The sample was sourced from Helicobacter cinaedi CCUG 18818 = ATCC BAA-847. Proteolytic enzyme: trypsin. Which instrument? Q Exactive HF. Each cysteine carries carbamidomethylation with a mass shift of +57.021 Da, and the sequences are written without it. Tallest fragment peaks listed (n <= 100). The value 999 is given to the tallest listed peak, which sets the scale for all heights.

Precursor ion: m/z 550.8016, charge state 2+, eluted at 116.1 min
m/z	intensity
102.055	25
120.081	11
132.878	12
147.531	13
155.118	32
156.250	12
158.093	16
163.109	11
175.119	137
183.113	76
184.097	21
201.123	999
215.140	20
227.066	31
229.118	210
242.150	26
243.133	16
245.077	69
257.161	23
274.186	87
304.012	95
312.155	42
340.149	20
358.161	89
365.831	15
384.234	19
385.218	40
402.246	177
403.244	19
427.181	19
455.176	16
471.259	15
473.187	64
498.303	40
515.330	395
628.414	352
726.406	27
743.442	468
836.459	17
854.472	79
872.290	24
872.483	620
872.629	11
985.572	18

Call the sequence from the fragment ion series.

Precursor m/z 550.8016 at 2+ works out to 1099.589 Da neutral mass.

Starting from water plus a proton (19.018), the y series reads from the C-terminus:
y1 175.119: +156.101 = R
y2 274.186: +99.067 = V
y3 402.246: +128.060 = Q
y4 515.330: +113.084 = L/I
y5 628.414: +113.084 = L/I
y6 743.442: +115.028 = D
y7 872.483: +129.041 = E
y8 985.572: +113.089 = L/I
From: last y ion; to: whole peptide (MH+); difference: 115.02 = perhaps D

The b series goes from the N-terminus, and its starting value is a proton (1.007):
b2 229.118: +228.111 = maybe D + L/I, or E + V, or M + P; order not shown
b3 358.161: +129.043 = E
b4 473.187: +115.026 = D

Together the steps give <115.02>LEDLLQVR, with each open stretch written as its mass. L = Leu or Ile.

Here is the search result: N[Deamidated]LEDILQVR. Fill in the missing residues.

115.02: N[Deamidated], 115.027 by calculation
Total: 1099.587 Da calculated, 1099.589 Da from the precursor.

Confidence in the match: 99%
Peak labels: a2 201.123, y7 872.483, y6 743.442, y4 515.330, y5 628.414, b2 229.118, y3 402.246, y1 175.119, b3 358.161, y2 274.186, y7-H2O 854.472, int. ED 245.077, b4 473.187, y4-NH3 498.303, y3-NH3 385.218, int. ED-H2O 227.066, int. LQ 242.150, imm. E 102.055, y2-NH3 257.161, int. LE-CO 215.140, b3-H2O 340.149, y3-H2O 384.234, y8 985.572, b4-H2O 455.176, int. LE 243.133, y1-NH3 158.093